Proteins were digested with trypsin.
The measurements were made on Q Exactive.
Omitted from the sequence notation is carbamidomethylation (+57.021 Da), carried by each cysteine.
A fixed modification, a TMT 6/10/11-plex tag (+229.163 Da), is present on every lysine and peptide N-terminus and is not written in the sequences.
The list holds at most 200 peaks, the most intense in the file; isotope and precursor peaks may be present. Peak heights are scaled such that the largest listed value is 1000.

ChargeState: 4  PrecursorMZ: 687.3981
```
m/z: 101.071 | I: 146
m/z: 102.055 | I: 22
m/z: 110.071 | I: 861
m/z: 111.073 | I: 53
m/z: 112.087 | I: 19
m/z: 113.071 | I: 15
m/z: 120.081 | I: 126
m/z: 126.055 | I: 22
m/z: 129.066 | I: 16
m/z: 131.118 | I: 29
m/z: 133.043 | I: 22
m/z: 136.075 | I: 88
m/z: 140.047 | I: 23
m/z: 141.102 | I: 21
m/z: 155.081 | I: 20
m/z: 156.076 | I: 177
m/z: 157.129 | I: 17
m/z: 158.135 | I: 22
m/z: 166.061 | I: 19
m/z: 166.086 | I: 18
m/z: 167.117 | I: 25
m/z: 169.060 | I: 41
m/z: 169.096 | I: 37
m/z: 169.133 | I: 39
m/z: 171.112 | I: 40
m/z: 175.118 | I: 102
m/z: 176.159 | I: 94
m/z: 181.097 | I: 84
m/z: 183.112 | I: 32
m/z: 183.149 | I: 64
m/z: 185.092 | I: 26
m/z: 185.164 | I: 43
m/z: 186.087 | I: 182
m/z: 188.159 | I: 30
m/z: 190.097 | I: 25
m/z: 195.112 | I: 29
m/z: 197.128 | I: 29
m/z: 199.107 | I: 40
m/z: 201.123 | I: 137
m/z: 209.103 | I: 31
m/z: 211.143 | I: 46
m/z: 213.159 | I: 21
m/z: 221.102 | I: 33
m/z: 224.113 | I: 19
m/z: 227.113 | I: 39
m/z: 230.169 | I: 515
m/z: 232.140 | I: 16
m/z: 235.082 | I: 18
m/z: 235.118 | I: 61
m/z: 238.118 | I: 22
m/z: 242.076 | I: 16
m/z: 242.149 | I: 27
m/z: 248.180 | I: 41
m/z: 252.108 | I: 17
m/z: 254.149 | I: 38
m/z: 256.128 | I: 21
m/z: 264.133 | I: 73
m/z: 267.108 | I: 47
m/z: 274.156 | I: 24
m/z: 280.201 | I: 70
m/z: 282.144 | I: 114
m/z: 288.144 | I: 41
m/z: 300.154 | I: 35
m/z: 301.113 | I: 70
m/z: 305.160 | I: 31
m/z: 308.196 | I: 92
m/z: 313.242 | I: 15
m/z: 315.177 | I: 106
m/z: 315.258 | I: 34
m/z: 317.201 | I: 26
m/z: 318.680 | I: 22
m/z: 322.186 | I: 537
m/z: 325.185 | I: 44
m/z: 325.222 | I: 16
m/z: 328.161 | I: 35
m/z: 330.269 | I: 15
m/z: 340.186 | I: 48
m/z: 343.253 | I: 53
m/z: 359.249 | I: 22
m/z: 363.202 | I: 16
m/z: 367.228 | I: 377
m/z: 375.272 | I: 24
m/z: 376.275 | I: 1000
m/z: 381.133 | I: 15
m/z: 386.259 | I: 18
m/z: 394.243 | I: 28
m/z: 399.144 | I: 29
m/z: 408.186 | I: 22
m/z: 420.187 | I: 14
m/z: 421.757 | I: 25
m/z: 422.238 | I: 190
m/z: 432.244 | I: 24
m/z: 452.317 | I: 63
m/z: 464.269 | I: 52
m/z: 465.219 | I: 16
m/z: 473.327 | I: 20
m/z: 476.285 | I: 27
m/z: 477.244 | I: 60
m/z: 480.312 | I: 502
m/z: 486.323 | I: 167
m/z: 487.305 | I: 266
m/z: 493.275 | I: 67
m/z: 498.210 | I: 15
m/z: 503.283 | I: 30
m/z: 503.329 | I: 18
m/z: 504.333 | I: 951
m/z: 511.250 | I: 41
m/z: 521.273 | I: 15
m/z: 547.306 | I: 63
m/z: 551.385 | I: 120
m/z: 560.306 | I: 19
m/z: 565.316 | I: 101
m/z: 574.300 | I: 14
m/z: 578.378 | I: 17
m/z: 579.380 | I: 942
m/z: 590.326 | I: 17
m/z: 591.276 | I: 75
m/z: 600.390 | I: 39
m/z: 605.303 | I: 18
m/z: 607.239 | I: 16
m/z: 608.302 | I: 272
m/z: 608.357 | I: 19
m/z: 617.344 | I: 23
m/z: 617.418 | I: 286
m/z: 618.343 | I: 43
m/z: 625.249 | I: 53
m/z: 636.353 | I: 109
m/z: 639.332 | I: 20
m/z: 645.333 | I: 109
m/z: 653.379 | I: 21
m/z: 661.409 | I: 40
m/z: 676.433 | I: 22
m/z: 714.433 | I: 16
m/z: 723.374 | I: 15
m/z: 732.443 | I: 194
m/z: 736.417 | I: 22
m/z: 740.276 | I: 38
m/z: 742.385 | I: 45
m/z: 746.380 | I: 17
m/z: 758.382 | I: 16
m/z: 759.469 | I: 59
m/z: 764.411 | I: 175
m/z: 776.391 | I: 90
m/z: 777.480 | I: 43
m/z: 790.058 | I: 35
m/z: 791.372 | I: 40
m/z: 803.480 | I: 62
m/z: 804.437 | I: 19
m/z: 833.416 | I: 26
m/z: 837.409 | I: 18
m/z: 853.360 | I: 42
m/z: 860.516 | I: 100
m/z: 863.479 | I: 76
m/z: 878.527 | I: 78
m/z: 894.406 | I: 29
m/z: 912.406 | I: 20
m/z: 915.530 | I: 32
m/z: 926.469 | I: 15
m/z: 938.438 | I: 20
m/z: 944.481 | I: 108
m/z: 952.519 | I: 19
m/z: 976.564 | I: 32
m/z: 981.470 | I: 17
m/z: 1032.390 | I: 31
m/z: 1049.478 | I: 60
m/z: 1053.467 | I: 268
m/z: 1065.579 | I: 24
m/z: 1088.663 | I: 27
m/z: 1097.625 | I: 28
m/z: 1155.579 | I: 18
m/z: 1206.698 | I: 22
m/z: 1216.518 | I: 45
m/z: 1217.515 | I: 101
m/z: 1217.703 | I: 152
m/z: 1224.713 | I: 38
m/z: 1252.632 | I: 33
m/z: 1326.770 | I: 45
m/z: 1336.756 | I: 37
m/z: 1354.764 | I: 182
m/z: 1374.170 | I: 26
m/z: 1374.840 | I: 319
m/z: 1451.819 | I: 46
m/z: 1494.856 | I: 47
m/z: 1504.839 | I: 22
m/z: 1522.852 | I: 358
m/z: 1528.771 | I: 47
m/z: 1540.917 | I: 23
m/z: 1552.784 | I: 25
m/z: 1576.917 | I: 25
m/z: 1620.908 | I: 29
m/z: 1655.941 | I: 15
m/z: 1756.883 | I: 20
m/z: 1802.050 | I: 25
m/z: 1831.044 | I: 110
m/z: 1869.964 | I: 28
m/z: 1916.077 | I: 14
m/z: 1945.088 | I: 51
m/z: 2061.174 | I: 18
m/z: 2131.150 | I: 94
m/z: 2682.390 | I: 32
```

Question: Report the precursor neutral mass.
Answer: Using (m/z − 1.00728) × 4, the mass is 2745.563 Da.

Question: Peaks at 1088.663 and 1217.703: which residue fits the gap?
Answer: The peaks are 129.040 apart, matching glutamate (E) with residue mass 129.043.

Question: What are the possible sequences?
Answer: HIVPTTPIEHPAPPLNADLQK (99%)

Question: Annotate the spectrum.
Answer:
ion	m/z
y1	376.28
y2	504.33
y3	617.42
y4	732.44
y5	803.48
y9	1224.71
b1	367.23
b2	480.31
b3	579.38
b4	676.43
b5	777.48
b6	878.53
b8	1088.66
b9	1217.70
b10	1354.76
b11	1451.82
b12	1522.85
b15(2+)	915.53
b18(2+)	1065.58
y1-NH3	359.25
y2-H2O	486.32
y2-NH3	487.31
y3-NH3	600.39
y4-H2O	714.43
y9-H2O	1206.70
b5-H2O	759.47
b6-H2O	860.52
b10-H2O	1336.76
b12-H2O	1504.84
a2	452.32
a3	551.39
a10	1326.77
a12	1494.86
internal PA-CO	141.10
internal PP-CO	167.12
internal PA	169.10
internal VP-CO	169.13
internal PT-CO	171.11
internal PT-H2O	181.10
internal PI-CO	183.15
internal IV-CO	185.16
internal NA	186.09
internal PP	195.11
internal VP	197.13
internal PT	199.11
internal PI	211.14
internal IV	213.16
internal HP	235.12
internal LQ	242.15
internal EH	267.11
internal PTT-H2O	282.14
internal PTT	300.15
internal NAD	301.11
internal PPL	308.20
internal PLN	325.19
internal PIE	340.19
internal PAPP	363.20
internal PPLN	422.24
internal PAPPL	476.29
internal PIEH	477.24
internal PPLNA	493.28
internal PLNAD	511.25
internal PIEHP	574.30
internal PAPPLN	590.33
internal PPLNAD	608.30
internal PTTPIE	639.33
internal PIEHPA	645.33
imm Q	101.07
imm E	102.06
imm H	110.07
cleaved tag	230.17
imm H M+1	111.07

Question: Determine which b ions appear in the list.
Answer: b1, b2, b3, b4, b5, b6, b8, b9, b10, b11, b12, b15 and b18.

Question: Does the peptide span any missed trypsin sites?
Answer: None.

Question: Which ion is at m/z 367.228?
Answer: mz=367.228; ion=b1; description=the first residue (H), charge 1+